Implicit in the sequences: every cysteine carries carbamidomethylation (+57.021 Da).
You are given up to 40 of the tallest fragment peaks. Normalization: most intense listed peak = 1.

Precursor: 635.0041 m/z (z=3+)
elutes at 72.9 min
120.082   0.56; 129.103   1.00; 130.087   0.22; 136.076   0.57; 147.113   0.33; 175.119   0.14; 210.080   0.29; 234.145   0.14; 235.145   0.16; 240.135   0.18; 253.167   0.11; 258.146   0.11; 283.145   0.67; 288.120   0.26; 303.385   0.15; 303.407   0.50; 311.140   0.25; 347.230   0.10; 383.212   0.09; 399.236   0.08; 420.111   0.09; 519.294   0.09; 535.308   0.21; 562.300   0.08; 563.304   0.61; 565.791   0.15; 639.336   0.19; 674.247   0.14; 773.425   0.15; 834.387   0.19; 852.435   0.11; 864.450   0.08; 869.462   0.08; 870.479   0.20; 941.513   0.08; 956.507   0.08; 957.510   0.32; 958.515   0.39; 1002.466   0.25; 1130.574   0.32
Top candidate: KEMLASLPAKDEGTVGEK
Est. probability: 0.90
Mods: none
Precursor error: +7.2 ppm
Share of listed intensity explained: 35%
Bonds covered: 6 of 17
Protein: Mitochondrial ribosomal protein S11 (mRpS11, Q9VEN6)
Species: Drosophila melanogaster
Order taken from the database: K1-E2, M3-L7, D11-E17
Fragment assignments: y1-H2O = 129.10, y1-NH3 = 130.09, y1 = 147.11, b2-H2O = 240.14, b2 = 258.15, internal EGT = 288.12, b10++ = 535.31, y11++ = 565.79, b7 = 773.43, y8 = 834.39, b8 = 870.48, b9 = 941.51, y11 = 1130.57

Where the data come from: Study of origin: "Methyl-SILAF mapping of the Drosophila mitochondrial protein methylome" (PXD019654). The sample is from Drosophila melanogaster. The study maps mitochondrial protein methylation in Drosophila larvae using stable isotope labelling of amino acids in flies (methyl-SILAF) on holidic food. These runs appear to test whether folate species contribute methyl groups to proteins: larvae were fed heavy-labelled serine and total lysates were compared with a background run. Enzyme: trypsin. Precursor fragmentation: HCD.